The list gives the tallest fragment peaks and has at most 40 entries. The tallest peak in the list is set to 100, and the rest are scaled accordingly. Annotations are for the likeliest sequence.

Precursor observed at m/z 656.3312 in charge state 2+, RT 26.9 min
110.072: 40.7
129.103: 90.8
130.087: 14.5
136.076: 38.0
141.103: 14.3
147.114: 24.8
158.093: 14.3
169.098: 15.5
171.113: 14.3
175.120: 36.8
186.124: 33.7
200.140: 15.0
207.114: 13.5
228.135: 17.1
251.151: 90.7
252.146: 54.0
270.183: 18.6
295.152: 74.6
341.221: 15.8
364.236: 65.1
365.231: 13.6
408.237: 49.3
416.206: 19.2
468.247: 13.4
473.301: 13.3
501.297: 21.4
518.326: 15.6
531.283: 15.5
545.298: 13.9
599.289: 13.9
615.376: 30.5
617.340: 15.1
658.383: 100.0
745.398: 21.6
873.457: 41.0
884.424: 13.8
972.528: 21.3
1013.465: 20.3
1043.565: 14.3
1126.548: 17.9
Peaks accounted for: 129.103 is y(1)-H2O, 130.087 is y(1)-NH3, 136.076 is immonium Y, 147.114 is y(1), 169.098 is b(2)-NH3, 186.124 is b(2), 468.247 is y(4), 599.289 is y(5), 884.424 is y(8), 1013.465 is y(9), 1126.548 is y(10)
Candidates, best first:
1. GKLEDAVMYGTK, 0.99
Calculated monoisotopic mass: 1310.6540 Da; Precursor mass error: -4.7 ppm; Share of listed intensity explained: 25%; Bond coverage: 6 of 11; Order not fixed by the main ion series: G1-K2, D5-V7, Y9-T11
Looks chimeric with: VGLAVQQTVNQR (2+, m/z 656.87): 175.120 is y(1), 270.183 is b(3), 341.221 is b(4), 617.340 is y(5), 745.398 is y(6), 873.457 is y(7), 972.528 is y(8), 1043.565 is y(9)

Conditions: Protease: trypsin. MS/MS fragmentation: HCD.